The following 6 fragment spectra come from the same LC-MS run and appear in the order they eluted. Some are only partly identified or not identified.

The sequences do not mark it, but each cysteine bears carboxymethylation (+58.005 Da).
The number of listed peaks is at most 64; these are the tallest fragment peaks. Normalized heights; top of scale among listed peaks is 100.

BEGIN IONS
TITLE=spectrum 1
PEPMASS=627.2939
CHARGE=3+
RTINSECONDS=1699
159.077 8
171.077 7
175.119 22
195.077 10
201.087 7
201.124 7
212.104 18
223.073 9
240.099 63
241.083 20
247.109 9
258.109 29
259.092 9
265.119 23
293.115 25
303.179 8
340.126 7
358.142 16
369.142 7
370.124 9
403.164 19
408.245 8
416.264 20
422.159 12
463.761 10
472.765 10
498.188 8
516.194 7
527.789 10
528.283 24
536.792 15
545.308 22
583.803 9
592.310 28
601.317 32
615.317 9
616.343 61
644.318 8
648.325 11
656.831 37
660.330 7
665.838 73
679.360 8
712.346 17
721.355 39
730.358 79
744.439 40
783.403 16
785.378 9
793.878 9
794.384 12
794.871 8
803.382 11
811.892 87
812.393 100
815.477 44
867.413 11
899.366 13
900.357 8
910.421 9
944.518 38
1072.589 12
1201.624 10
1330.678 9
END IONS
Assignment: EQYEEEQEAKAELQR
Assignment confidence: almost certain
Modifications: none | Elemental formula: C78H122N22O32 | Monoisotopic mass: 1878.8595 Da | Precursor mass error: +0.2 ppm | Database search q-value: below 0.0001
Fragment ions:
y1 175.119
int EA 201.087
b2-18 240.099
b2-17 241.083
b2 258.109
int EE 259.092
int YE-28 265.119
int YE 293.115
y2 303.179
b3-18 403.164
y7(2+) 408.245
y3 416.264
int YEE 422.159
y8-18(2+) 463.761
y8(2+) 472.765
int EEEQ 516.194
y9-18(2+) 527.789
y4-17 528.283
y9(2+) 536.792
y4 545.308
y10-18(2+) 592.310
y10(2+) 601.317
y5 616.343
y11-18(2+) 656.831
y11(2+) 665.838
y12-18(2+) 721.355
y12(2+) 730.358
y6 744.439
y13-17(2+) 803.382
y13(2+) 811.892
y13(2+) 13C 812.393
y7 815.477
y14-17(2+) 867.413
y8 944.518
y9 1072.589
y10 1201.624
y11 1330.678

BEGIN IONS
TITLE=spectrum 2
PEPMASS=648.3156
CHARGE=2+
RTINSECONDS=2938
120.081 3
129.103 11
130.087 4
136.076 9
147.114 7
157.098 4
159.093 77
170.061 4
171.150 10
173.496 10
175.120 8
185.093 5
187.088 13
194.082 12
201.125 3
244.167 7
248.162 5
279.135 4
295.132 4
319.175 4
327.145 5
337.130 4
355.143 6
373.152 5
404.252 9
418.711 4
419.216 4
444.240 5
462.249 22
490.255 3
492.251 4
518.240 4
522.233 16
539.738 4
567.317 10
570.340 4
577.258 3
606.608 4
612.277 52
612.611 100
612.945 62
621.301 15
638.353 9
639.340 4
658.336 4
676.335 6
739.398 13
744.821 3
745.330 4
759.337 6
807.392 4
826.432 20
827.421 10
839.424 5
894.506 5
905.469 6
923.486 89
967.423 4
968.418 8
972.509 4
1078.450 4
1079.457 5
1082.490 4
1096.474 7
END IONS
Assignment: EGWPSTAYGVTK
Assignment confidence: almost certain
Modifications: none | Elemental formula: C59H86N14O19 | Monoisotopic mass: 1294.6194 Da | Precursor mass error: -2.1 ppm | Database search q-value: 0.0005
Fragment ions:
y1-18 129.103
y1-17 130.087
immonium Y 136.076
y1 147.114
immonium W 159.093
y2 248.162
b3-18 355.143
b3 373.152
y4 404.252
y9(2+) 462.249
y5 567.317
y6 638.353
y7 739.398
y8 826.432
y9-18 905.469
y9 923.486

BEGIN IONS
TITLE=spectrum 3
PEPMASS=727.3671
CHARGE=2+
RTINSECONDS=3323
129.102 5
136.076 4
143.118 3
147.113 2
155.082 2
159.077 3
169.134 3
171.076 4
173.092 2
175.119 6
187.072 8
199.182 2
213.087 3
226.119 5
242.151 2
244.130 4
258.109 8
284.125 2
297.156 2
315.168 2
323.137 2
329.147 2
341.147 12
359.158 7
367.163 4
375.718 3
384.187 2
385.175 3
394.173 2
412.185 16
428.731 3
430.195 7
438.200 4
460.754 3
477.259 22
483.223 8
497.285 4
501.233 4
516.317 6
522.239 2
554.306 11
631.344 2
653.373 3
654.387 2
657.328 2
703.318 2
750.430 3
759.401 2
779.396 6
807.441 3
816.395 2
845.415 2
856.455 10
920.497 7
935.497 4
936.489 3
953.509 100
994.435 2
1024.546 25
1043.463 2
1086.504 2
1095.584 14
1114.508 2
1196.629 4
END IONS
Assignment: DAATAAPPQDLLDR
Assignment confidence: almost certain
Modifications: none | Elemental formula: C61H100N18O23 | Monoisotopic mass: 1452.7209 Da | Precursor mass error: -0.8 ppm | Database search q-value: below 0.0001
Fragment ions:
int AT-18 155.082
a2 159.077
int AT 173.092
y1 175.119
b2 187.072
int PQ 226.119
int AAT 244.130
b3 258.109
int AATA 315.168
b4-18 341.147
b4 359.158
b5-18 412.185
y7(2+) 428.731
b5 430.195
int PPQD 438.200
y8(2+) 477.259
b6-18 483.223
b6 501.233
y4 516.317
y5 631.344
y6 759.401
y7 856.455
y8-18 935.497
y8-17 936.489
y8 953.509
y9 1024.546
y10 1095.584
y11 1196.629

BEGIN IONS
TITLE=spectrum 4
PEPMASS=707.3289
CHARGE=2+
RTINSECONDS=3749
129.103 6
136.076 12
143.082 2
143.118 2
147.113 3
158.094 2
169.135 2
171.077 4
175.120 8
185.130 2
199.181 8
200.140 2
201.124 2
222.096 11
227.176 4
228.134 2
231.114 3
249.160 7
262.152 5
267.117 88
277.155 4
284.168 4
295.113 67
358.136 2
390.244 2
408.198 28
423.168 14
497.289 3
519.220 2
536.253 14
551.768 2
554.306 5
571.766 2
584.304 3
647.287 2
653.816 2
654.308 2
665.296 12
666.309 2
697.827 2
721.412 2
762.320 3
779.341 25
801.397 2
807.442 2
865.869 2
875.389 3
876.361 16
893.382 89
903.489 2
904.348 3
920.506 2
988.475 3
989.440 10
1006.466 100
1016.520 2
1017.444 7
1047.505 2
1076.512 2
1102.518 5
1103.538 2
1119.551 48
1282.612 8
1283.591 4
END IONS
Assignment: MYIINNEICSR
Assignment confidence: almost certain
Modifications: only the fixed ones | Elemental formula: C59H96N16O20S2 | Monoisotopic mass: 1412.6428 Da | Precursor mass error: +0.3 ppm | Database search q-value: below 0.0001
Fragment ions:
immonium Y 136.076
y1-17 158.094
y1 175.120
int II-28 199.181
int IN-28 200.140
int II 227.176
int IN 228.134
int YI-28 249.160
y2 262.152
a2 267.117
int YI 277.155
b2 295.113
int NNE 358.136
b3 408.198
y3 423.168
y4-17 519.220
y4 536.253
y9-17(2+) 551.768
y5-18 647.287
y5 665.296
y6-17 762.320
y6 779.341
y7-17 876.361
y7 893.382
y8-17 989.440
y8 1006.466
y9-17 1102.518
y9 1119.551
y10 1282.612

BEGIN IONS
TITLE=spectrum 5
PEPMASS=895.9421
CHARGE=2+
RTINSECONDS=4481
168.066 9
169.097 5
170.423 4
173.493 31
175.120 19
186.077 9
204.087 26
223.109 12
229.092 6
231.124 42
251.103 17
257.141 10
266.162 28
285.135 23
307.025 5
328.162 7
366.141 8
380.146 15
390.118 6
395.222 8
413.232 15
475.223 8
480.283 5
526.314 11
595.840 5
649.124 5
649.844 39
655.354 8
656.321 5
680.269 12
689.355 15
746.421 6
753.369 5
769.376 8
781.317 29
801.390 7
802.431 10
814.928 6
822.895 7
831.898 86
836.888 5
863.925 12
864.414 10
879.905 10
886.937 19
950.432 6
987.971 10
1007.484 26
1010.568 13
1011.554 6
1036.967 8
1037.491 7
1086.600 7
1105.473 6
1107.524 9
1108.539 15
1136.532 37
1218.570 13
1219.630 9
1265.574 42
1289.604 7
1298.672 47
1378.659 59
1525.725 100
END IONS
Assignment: KHFLEELLTTQCDR
Assignment confidence: almost certain
Modifications: only the fixed ones | Elemental formula: C77H123N21O26S | Monoisotopic mass: 1789.8669 Da | Precursor mass error: +1.5 ppm | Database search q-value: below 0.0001
Fragment ions:
y1 175.120
int HF-28 257.141
b2 266.162
int HF 285.135
b3-18 395.222
b3 413.232
b4 526.314
b5 655.354
y5 680.269
y6 781.317
y13-18(2+) 822.895
y13(2+) 831.898
p-18(2+) 886.937
y8 1007.484
b8 1010.568
y9 1136.532
y10 1265.574
y11 1378.659
y12 1525.725

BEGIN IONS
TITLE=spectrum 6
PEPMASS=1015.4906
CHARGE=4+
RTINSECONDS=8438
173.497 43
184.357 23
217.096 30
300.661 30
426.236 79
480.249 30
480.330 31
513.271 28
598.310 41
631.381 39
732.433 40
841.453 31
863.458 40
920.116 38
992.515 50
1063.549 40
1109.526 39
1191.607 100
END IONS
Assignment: EELDKYWSQQIEESTSVVTSQSAEIGAAEMTLTELR
Assignment confidence: about even
Fragment ions:
y5 631.381
y6 732.433
y7 863.458
y8 992.515
y9 1063.549
y11 1191.607

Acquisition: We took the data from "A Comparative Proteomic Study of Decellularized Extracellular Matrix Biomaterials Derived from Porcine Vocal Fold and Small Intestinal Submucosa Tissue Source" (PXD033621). The biological material was derived from Sus scrofa. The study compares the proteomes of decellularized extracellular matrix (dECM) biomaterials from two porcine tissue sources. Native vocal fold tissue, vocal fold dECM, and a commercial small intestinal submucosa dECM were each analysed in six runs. Conditions of this sample: material: vocal fold; treatment: decellularized. The digestion used trypsin. For these measurements the instrument was Orbitrap Fusion.